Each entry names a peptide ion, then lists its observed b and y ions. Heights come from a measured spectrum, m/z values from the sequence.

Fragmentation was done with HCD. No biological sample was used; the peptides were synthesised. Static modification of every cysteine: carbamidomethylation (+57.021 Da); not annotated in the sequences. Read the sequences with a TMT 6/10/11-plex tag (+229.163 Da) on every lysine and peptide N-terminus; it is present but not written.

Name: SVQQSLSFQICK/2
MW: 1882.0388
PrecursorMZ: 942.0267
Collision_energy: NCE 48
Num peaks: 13
317.202 999 b1
376.276 180 y1
416.271 420 b2
536.306 180 y2
544.329 330 b3
649.390 60 y3
672.388 190 b4
759.420 150 b5
777.449 20 y4
872.504 50 b6
924.517 10 y5
959.536 40 b7
1011.549 10 y6

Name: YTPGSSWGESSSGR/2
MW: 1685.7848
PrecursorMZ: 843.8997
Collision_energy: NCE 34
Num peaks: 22
175.119 160 y1
232.140 40 y2
319.172 50 y3
393.234 819 b1
406.204 50 y4
493.237 330 y5
494.281 929 b2
597.263 70 y12++
622.279 20 y6
647.787 60 y13++
648.355 30 b4
679.301 130 y7
735.387 90 b5
865.380 80 y8
952.412 90 y9
1008.499 80 b7
1039.444 40 y10
1065.520 60 b8
1096.465 100 y11
1193.518 999 y12
1281.595 40 b10
1294.566 410 y13

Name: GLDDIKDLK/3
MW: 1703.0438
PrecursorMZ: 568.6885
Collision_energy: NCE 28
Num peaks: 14
376.276 40 y1
400.276 10 b2
481.326 30 y4++
489.360 220 y2
515.303 150 b3
537.868 999 y5++
550.839 50 b6++
595.381 370 y6++
604.387 30 y3
608.353 400 b7++
630.330 370 b4
652.895 30 y7++
664.895 30 b8++
709.437 10 y8++

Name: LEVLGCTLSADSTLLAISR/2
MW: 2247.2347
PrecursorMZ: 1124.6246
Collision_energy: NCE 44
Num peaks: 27
175.119 190 y1
262.151 70 y2
343.254 400 b1
375.235 40 y3
446.272 70 y4
472.297 999 b2
559.356 40 y5
571.365 360 b3
672.440 70 y6
684.449 200 b4
741.471 110 b5
773.488 20 y7
860.520 370 y8
901.501 90 b6
975.547 40 y9
1002.549 110 b7
1046.584 20 y10
1133.616 50 y11
1202.665 30 b9
1246.700 30 y12
1347.748 20 y13
1388.729 30 b11
1475.761 10 b12
1507.778 20 y14
1564.800 50 y15
1677.884 20 y16
1776.952 20 y17

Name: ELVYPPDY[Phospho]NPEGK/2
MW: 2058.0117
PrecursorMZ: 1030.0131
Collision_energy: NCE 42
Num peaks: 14
359.213 839 b1
376.276 120 y1
433.297 310 y2
472.297 999 b2
562.340 40 y3
571.365 649 b3
659.393 380 y4
663.302 20 y9++
734.429 150 b4
773.435 50 y5
1016.465 30 y6
1131.492 20 y7
1228.545 40 y8
1325.598 40 y9

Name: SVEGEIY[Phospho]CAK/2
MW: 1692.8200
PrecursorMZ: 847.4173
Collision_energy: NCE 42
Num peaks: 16
317.202 999 b1
376.276 649 y1
416.271 400 b2
447.313 280 y2
545.313 460 b3
602.335 230 b4
607.344 290 y3
731.377 719 b5
844.461 270 b6
850.373 140 y4
963.457 70 y5
1087.491 60 b7
1149.521 80 y7
1247.522 30 b8
1278.564 20 y8
1318.559 20 b9

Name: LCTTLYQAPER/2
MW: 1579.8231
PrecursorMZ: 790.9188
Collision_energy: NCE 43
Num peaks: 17
175.119 999 y1
304.162 40 y2
343.254 579 b1
401.214 370 y3
472.251 230 y4
503.285 320 b2
600.310 70 y5
604.333 240 b3
705.380 589 b4
763.373 90 y6
818.464 410 b5
876.457 70 y7
977.505 50 y8
981.528 120 b6
1078.553 40 y9
1109.586 50 b7
1238.583 70 y10

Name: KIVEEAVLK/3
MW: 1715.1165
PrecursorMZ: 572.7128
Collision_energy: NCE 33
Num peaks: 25
294.218 120 b1++
294.718 20 y3++
350.760 240 b2++
376.276 310 y1
400.294 460 b3++
464.815 440 b4++
489.360 529 y2
529.337 689 b5++
564.855 999 b6++
565.355 440 y8++
587.428 50 b1
588.428 300 y3
614.389 619 b7++
659.465 220 y4
670.931 180 b8++
700.512 20 b2
788.508 160 y5
799.581 10 b3
917.551 130 y6
928.623 20 b4
1016.619 50 y7
1057.666 10 b5
1128.703 30 b6
1129.703 30 y8
1227.771 20 b7

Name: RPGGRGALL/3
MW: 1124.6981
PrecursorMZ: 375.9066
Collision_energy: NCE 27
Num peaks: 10
132.102 999 y1
193.639 518 b1++
245.186 185 y2
370.724 259 y8++
377.238 74 b5++
386.271 111 b1
441.267 74 b7++
497.809 148 b8++
643.389 37 y7
740.441 296 y8